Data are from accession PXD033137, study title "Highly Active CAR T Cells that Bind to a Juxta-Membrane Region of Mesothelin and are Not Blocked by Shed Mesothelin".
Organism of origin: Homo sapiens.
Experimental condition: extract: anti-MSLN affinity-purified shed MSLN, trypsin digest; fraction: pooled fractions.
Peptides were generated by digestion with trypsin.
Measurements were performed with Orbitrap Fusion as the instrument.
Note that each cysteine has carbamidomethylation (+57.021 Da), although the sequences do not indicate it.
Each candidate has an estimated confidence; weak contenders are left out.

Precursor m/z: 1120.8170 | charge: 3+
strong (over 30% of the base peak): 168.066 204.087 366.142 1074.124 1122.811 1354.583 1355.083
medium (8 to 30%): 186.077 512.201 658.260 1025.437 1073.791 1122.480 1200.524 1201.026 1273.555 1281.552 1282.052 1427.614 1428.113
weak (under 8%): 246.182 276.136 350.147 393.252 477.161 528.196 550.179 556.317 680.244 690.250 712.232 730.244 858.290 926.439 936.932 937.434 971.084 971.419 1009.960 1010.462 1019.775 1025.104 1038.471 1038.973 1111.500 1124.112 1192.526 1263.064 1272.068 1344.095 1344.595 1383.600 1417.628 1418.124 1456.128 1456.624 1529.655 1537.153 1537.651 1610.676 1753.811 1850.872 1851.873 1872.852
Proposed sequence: none found